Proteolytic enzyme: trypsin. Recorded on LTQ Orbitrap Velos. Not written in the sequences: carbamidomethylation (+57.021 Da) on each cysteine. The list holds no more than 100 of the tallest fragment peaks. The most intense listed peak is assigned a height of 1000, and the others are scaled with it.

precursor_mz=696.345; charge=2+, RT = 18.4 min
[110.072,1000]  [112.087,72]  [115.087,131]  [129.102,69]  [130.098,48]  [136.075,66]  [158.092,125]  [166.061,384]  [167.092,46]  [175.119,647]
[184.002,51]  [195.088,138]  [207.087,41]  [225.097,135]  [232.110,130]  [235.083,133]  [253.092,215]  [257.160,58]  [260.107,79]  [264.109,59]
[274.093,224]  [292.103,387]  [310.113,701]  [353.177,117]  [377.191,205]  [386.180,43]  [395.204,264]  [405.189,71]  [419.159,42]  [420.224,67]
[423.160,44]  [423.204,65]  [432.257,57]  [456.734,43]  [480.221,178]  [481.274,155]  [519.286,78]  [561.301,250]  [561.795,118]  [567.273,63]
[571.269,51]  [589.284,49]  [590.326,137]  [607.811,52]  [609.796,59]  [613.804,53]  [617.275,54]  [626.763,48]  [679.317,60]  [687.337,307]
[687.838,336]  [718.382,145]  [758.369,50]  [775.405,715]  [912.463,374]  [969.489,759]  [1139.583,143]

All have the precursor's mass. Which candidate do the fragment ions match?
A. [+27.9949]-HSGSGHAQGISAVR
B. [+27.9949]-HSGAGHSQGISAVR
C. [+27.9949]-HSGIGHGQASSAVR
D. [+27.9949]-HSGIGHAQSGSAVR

C = [+27.9949]-HSGIGHGQASSAVR. Count the b and y ions that match: 7 for A, 7 for B, 17 for C and 14 for D.

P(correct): 90%
Assigned peaks:
110.072,imm H
112.087,imm R-NH3
158.092,y1-NH3+
166.061,b1+
167.092,internal GH-CO
175.119,y1+
195.088,internal GH
225.097,a2+
235.083,b2-H2O+
253.092,b2+
257.160,y2-NH3+
292.103,b3-H2O+
310.113,b3+
395.204,a4+
405.189,b4-H2O+
423.204,b4+
432.257,y4+
456.734,y9++
480.221,b5+
519.286,y5+
561.301,y12-H2O++
589.284,a6+
590.326,y6+
613.804,y13++
617.275,b6+
687.337,precursor-H2O++
687.838,precursor-NH3++
718.382,y7+
758.369,y8-NH3+
775.405,y8+
912.463,y9+
969.489,y10+
1139.583,y12+